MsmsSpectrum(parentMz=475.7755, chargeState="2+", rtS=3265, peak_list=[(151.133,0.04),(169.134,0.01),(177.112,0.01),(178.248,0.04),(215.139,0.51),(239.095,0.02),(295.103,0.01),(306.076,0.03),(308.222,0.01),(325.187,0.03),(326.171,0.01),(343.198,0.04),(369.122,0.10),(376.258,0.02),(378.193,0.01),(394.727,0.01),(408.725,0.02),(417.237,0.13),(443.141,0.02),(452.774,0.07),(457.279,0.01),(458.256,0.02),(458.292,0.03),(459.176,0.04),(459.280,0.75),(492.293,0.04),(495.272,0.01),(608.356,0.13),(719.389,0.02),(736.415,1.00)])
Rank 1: FPHLLQPV
Match confidence: 0.98
Calculated monoisotopic mass: 949.5385 Da; From protein: Exportin-2 (CSE1L, P55060); Protein's organism: Homo sapiens; Neutral mass: 949.536 Da; Order not fixed by the main ion series: F1-L4
Assignments: y2 at 215.139, y3 at 343.198, b4 at 495.272, b5 at 608.356, b6 at 736.415, b7++ at 417.237, y3-H2O at 325.187, y3-NH3 at 326.171, b6-NH3 at 719.389, b7-NH3++ at 408.725, int HLLQ at 492.293

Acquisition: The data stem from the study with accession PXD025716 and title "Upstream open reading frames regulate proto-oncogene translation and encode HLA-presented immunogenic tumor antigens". Species sampled: Homo sapiens. Sample conditions: material: CD34-enriched hematopoietic progenitor cells from mobilized blood; clinical group: benign (no hematological malignancy); extract: HLA class I peptides (W6/32 immunoaffinity); method: nano-LC-MS/MS, Orbitrap Fusion Lumos, CID, positive. No enzymatic digestion preceded the measurement of these peptides. The fragmentation method was CID.